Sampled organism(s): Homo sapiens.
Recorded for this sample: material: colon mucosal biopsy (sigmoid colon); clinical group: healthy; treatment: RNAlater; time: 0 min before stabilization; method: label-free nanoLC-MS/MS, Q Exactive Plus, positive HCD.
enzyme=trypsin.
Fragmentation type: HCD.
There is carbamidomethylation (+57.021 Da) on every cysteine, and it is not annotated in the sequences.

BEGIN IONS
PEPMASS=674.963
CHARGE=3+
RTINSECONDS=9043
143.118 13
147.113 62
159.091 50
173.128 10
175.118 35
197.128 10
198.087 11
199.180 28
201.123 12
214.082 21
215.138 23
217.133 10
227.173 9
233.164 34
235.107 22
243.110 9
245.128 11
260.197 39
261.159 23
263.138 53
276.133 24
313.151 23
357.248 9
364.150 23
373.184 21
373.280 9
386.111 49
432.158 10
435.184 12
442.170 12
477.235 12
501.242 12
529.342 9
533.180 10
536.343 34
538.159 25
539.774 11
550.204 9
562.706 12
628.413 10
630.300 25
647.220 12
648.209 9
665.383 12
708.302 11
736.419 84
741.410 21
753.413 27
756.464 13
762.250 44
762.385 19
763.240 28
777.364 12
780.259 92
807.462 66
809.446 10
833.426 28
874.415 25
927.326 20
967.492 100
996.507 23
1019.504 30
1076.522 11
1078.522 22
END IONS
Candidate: QNCFDDFQCAAEYLIK selected as M+1 (0.90)
Bonds covered: 12 of 15
Protein's organism: Homo sapiens
Stretches of unproven order: Q1-N2, C3-F4
Marked peaks:
- 967.492: y8
- 780.259: b6
- 736.419: y6
- 807.462: y7
- 147.113: y1
- 386.111: b3-17
- 762.250: b6-18
- 260.197: y2
- 536.343: y4
- 199.180: internal LI-28
- 763.240: b6-17
- 538.159: internal CFDD
- 276.133: internal FQ
- 364.150: internal AEY
- 1078.522: y9-17
- 927.326: b7
- 477.235: internal AEYL
- 665.383: y5
- 435.184: internal AAEY
- 647.220: b5-18
- 533.180: b4-17
- 648.209: b5-17
- 243.110: b2
- 373.280: y3
- 227.173: internal LI
- 550.204: b4